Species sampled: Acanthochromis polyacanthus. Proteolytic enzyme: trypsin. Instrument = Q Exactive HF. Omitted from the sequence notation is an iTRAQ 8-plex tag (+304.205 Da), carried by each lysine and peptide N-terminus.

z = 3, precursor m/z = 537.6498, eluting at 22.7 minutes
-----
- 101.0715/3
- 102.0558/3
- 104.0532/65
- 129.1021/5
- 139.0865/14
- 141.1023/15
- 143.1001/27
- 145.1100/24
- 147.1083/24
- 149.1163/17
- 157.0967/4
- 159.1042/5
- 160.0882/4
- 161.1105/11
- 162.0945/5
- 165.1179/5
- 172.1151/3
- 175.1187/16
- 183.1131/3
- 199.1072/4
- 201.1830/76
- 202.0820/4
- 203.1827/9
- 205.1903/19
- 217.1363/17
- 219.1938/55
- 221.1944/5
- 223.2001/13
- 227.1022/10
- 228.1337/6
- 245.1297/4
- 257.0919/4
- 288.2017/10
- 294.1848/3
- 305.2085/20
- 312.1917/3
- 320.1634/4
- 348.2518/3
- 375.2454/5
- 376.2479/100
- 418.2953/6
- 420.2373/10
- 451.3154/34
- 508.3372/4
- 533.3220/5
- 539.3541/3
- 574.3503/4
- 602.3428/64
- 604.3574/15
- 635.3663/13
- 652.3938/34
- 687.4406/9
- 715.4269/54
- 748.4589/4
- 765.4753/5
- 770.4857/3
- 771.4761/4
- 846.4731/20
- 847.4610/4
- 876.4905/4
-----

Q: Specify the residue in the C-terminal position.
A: K (lysine).

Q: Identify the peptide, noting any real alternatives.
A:
#1 APEIMLNSK	confident, 99%

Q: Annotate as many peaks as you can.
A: y1 (451.32); y3 (652.39); y4 (765.48); b1 (376.25); b3 (602.34); b4 (715.43); b5 (846.47); y3-NH3 (635.37); a1 (348.25); a3 (574.35); internal PE-CO (199.11); internal NS (202.08); internal IM-CO (217.14); internal PE (227.10); internal LN (228.13); internal IM (245.13); imm E (102.06); imm M (104.05)

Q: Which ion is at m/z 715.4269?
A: The m/z 715.4269 peak is b4, meaning the first 4 residues (APEI), charge 1+.